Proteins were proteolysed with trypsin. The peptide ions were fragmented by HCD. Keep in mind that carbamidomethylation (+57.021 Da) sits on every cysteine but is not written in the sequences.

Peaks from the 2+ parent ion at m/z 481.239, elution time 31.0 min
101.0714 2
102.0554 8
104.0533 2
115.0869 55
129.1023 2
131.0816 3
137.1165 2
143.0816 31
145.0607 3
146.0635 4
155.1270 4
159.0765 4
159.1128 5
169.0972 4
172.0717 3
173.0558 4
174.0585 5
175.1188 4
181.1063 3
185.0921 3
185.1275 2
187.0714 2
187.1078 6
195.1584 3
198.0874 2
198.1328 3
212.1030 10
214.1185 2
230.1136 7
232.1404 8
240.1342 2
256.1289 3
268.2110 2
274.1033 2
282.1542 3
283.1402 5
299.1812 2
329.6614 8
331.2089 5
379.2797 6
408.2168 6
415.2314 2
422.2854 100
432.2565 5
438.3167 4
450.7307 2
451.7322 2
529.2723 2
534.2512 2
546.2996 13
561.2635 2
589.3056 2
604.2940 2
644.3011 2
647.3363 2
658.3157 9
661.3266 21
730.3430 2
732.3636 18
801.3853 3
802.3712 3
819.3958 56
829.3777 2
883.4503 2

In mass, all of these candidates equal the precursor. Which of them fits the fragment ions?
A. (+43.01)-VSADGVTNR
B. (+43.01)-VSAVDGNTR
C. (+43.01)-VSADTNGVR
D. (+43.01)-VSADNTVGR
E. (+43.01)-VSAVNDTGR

D.

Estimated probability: 99%
Explained peaks: 175.1188 [y1]; 232.1404 [y2]; 331.2089 [y3]; 432.2565 [y4]; 546.2996 [y5]; 661.3266 [y6]; 732.3636 [y7]; 819.3958 [y8]; 143.0816 [b1]; 230.1136 [b2]; 730.3430 [b7]; 415.2314 [y4-NH3]; 529.2723 [y5-NH3]; 644.3011 [y6-NH3]; 801.3853 [y8-H2O]; 802.3712 [y8-NH3]; 212.1030 [b2-H2O]; 283.1402 [b3-H2O]; 115.0869 [a1]; 131.0816 [internal-SA-CO]; 159.0765 [internal-SA]; 187.0714 [internal-AD]; 274.1033 [internal-SAD]